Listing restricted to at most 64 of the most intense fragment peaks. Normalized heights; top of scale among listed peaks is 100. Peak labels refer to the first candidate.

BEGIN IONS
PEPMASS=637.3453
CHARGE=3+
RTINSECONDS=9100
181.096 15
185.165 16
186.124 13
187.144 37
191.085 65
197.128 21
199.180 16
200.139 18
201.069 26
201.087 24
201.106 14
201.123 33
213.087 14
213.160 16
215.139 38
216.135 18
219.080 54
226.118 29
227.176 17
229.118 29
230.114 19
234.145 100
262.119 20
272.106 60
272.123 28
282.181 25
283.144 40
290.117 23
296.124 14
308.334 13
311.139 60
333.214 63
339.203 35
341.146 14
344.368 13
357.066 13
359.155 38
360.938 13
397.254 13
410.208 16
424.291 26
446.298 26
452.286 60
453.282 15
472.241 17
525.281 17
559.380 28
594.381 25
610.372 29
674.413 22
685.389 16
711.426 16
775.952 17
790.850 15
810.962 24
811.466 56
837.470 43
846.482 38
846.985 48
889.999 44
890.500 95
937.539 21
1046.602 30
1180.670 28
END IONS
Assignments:
mz,ion
191.085,a2
201.069,b2-H2O
215.139,y4-NH3++
216.135,y2-H2O
219.080,b2
230.114,internal-SAA
234.145,y2
262.119,a3
272.106,b3-H2O
272.123,internal-AAE
290.117,b3
333.214,y3
359.155,internal-SAAE
446.298,y4
559.380,y5
674.413,y6
810.962,y14++
837.470,y7
846.482,y15++
846.985,y15++ M+1
889.999,y16++
Proposed peptide: MSAAEIKDKVYDIIVSK (almost certain)
Formula: C85H144N20O27S | Calculated mass: 1909.0231 Da | Error: -4.7 ppm | Intensity explained: 44% | Protein: Acyl carrier protein (acpP, Q8KAN9) | Residues: 1-17 | Order not shown by the fragments: A4-V10, S16-K17

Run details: Species sampled: Chlorobaculum tepidum TLS. Sample details: material: whole cell lysate; time: 20 hours post incubation. Enzyme: trypsin. Fragmentation type: HCD.